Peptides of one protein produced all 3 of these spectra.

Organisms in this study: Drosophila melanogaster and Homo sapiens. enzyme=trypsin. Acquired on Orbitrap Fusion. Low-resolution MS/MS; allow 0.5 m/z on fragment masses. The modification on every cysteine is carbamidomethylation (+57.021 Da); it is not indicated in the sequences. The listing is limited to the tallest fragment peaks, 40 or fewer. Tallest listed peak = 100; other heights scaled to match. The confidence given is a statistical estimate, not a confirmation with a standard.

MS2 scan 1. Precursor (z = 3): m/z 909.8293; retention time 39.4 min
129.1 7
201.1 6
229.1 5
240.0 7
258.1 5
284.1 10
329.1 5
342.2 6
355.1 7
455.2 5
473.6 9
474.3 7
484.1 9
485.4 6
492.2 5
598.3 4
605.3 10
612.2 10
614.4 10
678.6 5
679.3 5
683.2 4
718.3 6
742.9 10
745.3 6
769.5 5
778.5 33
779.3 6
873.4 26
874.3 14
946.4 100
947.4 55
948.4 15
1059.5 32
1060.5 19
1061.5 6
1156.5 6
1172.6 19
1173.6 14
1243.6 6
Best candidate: KLVEQFGAPWAEQAIIPMILVMSR
Probability: 0.99
Fragment assignments: [(473.6, "y8++"), (492.2, "y4"), (598.3, "b5"), (605.3, "y5"), (614.4, "b11++"), (678.6, "b12++"), (718.3, "y6"), (742.9, "b13++"), (745.3, "b6"), (769.5, "b14-H2O++"), (778.5, "b14++"), (873.4, "b8"), (874.3, "b8 13C"), (946.4, "y8"), (947.4, "y8 13C"), (1059.5, "y9"), (1060.5, "y9 13C"), (1156.5, "b10"), (1172.6, "y10"), (1173.6, "y10 13C")]

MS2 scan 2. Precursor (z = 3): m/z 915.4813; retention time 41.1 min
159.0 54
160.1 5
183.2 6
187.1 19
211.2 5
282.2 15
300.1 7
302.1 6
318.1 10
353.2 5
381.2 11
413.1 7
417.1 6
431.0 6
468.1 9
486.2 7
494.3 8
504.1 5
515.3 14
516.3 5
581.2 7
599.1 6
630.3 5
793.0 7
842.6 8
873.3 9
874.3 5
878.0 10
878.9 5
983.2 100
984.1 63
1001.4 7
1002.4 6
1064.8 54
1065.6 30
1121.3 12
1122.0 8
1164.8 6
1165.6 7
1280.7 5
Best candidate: SVDDSLYPIAVLIDELKNEDVQLR
Probability: 0.99
Fragment assignments: [(159.0, "a2"), (187.1, "b2"), (302.1, "b3"), (417.1, "b4"), (486.2, "b5-H2O"), (504.1, "b5"), (515.3, "y4"), (516.3, "y4 13C"), (599.1, "b6-H2O"), (630.3, "y5"), (793.0, "y13++"), (842.6, "y14++"), (873.3, "y7"), (874.3, "y7 13C"), (878.0, "y15++"), (983.2, "y17++"), (1001.4, "y8"), (1064.8, "y18++"), (1121.3, "y19++"), (1164.8, "y20++"), (1165.6, "b21++")]

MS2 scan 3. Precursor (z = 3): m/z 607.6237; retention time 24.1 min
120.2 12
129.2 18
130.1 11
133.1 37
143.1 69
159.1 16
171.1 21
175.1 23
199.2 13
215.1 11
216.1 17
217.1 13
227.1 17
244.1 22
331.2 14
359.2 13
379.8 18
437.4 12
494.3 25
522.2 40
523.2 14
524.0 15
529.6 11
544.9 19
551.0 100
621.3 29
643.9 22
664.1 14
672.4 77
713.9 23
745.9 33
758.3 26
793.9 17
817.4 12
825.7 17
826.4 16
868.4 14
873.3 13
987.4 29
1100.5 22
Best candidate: GLCM(ox)GWLNDHVYAIR
Probability: 0.99
Fragment assignments: [(143.1, "a2"), (159.1, "immonium W"), (171.1, "b2"), (175.1, "y1"), (331.2, "b3"), (359.2, "y3"), (379.8, "y6++"), (437.4, "y7++"), (494.3, "y8++"), (522.2, "y4"), (523.2, "y4 13C"), (551.0, "y9++ or y13+++"), (621.3, "y5"), (643.9, "y10++"), (672.4, "y11++"), (745.9, "y12++"), (758.3, "y6"), (825.7, "y13++"), (873.3, "y7"), (987.4, "y8"), (1100.5, "y9")]

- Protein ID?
  Serine/threonine-protein phosphatase PP2A 65 kDa regulatory subunit (Pp2A-29B, P36179, Drosophila melanogaster).

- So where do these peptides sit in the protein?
  SVDDSLYPIAVLIDELKNEDVQLR (7-30), GLCMGWLNDHVYAIR (447-461), KLVEQFGAPWAEQAIIPMILVMSR (470-493).

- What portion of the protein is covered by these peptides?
  Coverage = 63/591 residues = 11%.